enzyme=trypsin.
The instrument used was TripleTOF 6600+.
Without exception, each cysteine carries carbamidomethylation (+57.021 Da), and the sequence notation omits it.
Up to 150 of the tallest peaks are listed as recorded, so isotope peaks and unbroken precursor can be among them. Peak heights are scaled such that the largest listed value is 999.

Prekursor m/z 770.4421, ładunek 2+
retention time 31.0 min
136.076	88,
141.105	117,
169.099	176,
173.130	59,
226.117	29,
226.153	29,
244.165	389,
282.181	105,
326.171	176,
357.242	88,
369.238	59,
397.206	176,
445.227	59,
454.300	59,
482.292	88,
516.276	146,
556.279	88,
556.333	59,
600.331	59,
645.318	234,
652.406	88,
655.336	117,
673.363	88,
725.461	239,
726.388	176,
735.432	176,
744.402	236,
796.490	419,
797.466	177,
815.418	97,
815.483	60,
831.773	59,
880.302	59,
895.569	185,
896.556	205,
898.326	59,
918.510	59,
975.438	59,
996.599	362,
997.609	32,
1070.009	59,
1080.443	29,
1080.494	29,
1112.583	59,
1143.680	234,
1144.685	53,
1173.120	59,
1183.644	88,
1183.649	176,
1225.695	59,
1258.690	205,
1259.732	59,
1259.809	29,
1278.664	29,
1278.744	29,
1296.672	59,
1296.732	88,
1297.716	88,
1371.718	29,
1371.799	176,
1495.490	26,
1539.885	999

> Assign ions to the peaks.
244.165 -> y(2)+ +PK, 725.461 -> y(7)+, 796.490 -> y(8)+ +A, 895.569 -> y(9)+ +V, 996.599 -> y(10)+ +T, 1143.680 -> y(11)+ +F, 1258.690 -> y(12)+ +D, 1371.799 -> y(13)+ +L, 169.099 -> b(2)+ +AP, 282.181 -> b(3)+ +L, 397.206 -> b(4)+ +D, 645.318 -> b(6)+ +FT, 744.402 -> b(7)+ +V, 815.418 -> b(8)+ +A, 1112.583 -> b(11)+ +PSL, 1183.644 -> b(12)+ +A, 1296.732 -> b(13)+ +I, 226.153 -> y(2)-H2O+, 726.388 -> b(7)-H2O+, 141.105 -> a(2)+, 1539.885 -> p+, 326.171 -> internal PLD, 997.609 -> y(10)+ isotope, 1144.685 -> y(11)+ isotope

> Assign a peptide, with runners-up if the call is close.
#1 APLDFTVAPSLAIPK (prob. 0.99)

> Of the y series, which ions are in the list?
y2, y7, y8, y9, y10, y11, y12 and y13.

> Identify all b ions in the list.
b2, b3, b4, b6, b7, b8, b11, b12 and b13.

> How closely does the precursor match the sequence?
With a calculated m/z of 770.4427, the error comes to -0.8 ppm.

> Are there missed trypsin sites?
There are none.